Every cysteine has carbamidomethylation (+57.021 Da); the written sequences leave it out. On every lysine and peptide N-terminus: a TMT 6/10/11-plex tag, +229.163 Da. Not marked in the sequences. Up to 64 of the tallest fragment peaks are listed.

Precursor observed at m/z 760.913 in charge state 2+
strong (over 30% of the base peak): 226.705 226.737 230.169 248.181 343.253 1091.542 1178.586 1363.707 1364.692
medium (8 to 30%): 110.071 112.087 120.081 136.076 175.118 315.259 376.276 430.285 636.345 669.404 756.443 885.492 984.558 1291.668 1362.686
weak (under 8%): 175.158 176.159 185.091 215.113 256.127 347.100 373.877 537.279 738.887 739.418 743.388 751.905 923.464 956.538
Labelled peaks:
- 175.118: y1 +R
- 537.279: y5
- 636.345: y6 +V
- 923.464: y9 +ASE
- 1091.542: y11 +PA
- 1178.586: y12 +S
- 343.253: b1 +L
- 430.285: b2 +S
- 669.404: b5 +PAA
- 756.443: b6 +S
- 885.492: b7 +E
- 984.558: b8 +V
- 215.113: y2-NH3
- 315.259: a1
- 751.905: p-H2O^2
- 185.091: internal-SP
- 256.127: internal-SPA
- 112.087: immonium R-NH3
- 120.081: immonium F
- 230.169: intact tag
Ranking:
  LSPAASEVFGTGR, 99%
PTMs: only the fixed ones
Calculated monoisotopic mass: 1519.8197 Da
Explained intensity: 57%
Backbone bonds with an ion: 8 of 12
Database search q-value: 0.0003
Neutral mass: 1519.811 Da
Order taken from the database: P3-A4, F9-G12

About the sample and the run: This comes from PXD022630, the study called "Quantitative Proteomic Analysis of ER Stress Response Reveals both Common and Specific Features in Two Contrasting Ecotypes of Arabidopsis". The sample derives from Arabidopsis thaliana. Conditions of this sample: material: whole seedlings. Enzyme: trypsin. The instrument was Q Exactive, and the fragmentation method was HCD.